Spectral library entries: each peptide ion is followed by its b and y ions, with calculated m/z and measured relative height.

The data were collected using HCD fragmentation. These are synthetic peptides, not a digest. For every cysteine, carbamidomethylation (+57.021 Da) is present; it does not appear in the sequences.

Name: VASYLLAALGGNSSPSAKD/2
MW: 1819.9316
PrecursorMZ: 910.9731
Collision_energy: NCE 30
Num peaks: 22
171.11 10 b2
258.14 12 b3
262.14 23 y2
333.18 8 y3
420.21 4 y4
421.21 10 b4
517.26 91 y5
534.29 21 b5
604.29 19 y6
647.38 12 b6
691.33 10 y7
718.41 15 b7
789.45 18 b8
805.37 9 y8
862.39 31 y9
919.41 100 y10
1032.50 45 y11
1103.53 54 y12
1174.57 60 y13
1287.65 37 y14
1400.74 8 y15
1401.74 7 b15

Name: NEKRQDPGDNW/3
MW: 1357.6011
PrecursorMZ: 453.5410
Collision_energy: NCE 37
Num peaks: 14
205.10 30 y1
244.09 13 b2
264.65 7 b4(2+)
328.68 2 b5(2+)
386.19 37 b6(2+)
434.72 2 b7(2+)
463.23 11 b8(2+)
520.74 22 b9(2+)
528.29 85 b4
577.76 4 b10(2+)
656.35 11 b5
771.37 100 b6
925.45 4 b8
1040.48 15 b9

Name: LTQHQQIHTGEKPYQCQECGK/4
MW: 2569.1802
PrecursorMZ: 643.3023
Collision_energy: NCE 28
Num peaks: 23
204.13 13 y2
215.14 20 b2
364.16 20 y3
480.26 13 b4
493.21 7 y4
493.76 20 b8(2+)
544.29 7 b9(2+)
574.58 27 y14(3+)
585.24 27 y9(2+)
637.32 13 b11(2+)
649.29 20 y10(2+)
697.65 20 y17(3+)
736.37 20 b6
742.32 20 y12(2+)
743.34 100 y18(3+)
781.30 20 y6
786.02 33 y19(3+)
792.84 60 y13(2+)
819.71 27 y20(3+)
849.46 20 b7
861.37 33 y14(2+)
909.36 13 y7
1169.47 20 y9

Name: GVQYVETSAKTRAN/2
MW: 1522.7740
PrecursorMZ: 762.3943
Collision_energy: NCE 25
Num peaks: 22
157.10 12 b2
285.16 66 b3
360.20 11 y3
448.22 46 b4
461.25 24 y4
538.79 18 y10(2+)
547.29 33 b5
589.34 25 y5
620.32 36 y11(2+)
660.38 15 y6
660.85 24 b12(2+)
676.33 24 b6
684.35 74 y12(2+)
696.37 38 b13(2+)
733.88 5 y13(2+)
747.41 32 y7
777.38 8 b7
848.46 51 y8
977.50 100 y9
1076.57 45 y10
1164.59 5 b11
1239.63 35 y11

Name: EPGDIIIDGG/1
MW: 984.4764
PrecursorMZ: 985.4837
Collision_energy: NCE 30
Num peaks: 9
248.09 12 y3
361.17 12 y4
399.15 24 b4
474.26 12 y5
512.24 96 b5
625.32 100 b6
738.40 28 b7
853.43 8 b8
856.44 8 y9

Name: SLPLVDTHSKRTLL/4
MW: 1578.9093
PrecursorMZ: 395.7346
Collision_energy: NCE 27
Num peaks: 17
132.10 15 y1
201.12 29 b2
245.19 2 y2
298.18 2 b3
319.19 12 y8(3+)
359.23 5 y6(2+)
427.76 12 y7(2+)
460.61 82 y12(3+)
478.29 51 y8(2+)
502.33 3 y4
535.80 32 y9(2+)
585.34 100 y10(2+)
630.43 8 y5
641.88 81 y11(2+)
717.46 27 y6
854.52 4 y7
1070.60 4 y9

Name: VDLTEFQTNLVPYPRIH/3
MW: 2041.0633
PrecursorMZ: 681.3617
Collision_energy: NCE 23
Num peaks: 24
156.08 4 y1
215.10 15 b2
328.19 9 b3
391.72 40 y6(2+)
429.23 8 b4
441.25 5 y7(2+)
522.31 9 y4
558.28 8 b5
605.34 3 y10(2+)
669.37 6 y11(2+)
685.38 3 y5
705.35 3 b6
742.90 18 y12(2+)
782.43 100 y6
807.43 15 y13(2+)
833.40 3 b7
857.95 24 y14(2+)
881.50 5 y7
914.49 14 y15(2+)
934.45 1 b8
972.00 8 y16(2+)
1048.49 8 b9
1161.58 14 b10
1260.65 2 b11

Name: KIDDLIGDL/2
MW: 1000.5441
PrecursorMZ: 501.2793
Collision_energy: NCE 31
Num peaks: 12
132.10 100 y1
242.19 8 b2
247.13 35 y2
304.15 17 y3
357.21 16 b3
417.23 9 y4
472.24 18 b4
530.32 20 y5
585.32 92 b5
698.41 51 b6
755.43 21 b7
870.46 79 b8